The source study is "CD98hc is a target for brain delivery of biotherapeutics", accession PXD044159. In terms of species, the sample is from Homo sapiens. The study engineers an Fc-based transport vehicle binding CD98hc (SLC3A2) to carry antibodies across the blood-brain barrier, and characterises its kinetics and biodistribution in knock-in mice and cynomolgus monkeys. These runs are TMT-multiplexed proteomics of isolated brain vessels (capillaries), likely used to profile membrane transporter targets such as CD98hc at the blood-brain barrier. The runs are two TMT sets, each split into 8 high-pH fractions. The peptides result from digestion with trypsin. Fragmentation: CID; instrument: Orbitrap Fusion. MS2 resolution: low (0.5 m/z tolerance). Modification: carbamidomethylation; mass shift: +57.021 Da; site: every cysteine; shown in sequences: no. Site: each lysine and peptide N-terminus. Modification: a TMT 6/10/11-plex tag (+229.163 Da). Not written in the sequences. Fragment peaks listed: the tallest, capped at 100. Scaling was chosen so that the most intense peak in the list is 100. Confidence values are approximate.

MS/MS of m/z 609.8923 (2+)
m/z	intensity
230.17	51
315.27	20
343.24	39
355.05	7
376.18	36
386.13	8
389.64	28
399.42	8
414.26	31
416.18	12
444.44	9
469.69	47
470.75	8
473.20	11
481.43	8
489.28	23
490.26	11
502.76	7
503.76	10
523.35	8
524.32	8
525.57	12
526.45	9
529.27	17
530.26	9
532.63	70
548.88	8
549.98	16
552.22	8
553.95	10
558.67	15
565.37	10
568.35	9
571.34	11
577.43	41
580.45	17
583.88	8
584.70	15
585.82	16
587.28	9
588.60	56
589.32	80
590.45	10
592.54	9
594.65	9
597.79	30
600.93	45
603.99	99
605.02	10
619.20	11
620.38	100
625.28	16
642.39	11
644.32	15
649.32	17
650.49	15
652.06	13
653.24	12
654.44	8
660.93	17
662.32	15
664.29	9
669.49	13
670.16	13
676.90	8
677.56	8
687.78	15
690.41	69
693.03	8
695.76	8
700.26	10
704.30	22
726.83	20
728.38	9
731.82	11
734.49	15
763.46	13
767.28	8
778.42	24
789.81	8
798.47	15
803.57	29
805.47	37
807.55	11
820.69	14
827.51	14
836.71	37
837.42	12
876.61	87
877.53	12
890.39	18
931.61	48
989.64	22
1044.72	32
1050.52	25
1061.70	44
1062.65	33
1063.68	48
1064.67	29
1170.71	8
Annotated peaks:
416.18: y3
529.27: y4
642.39: y5
805.47: y6
876.61: y7
343.24: b1
414.26: b2
577.43: b3
690.41: b4
803.57: b5
931.61: b6
1044.72: b7
315.27: a1
600.93: p-18^2
877.53: y7 isotope
Candidate: LAYILQIR (confidence 99%)
Share of listed intensity explained: 25%
Protein: Cadherin-6 (CDH6, P55285)
Protein's organism: Homo sapiens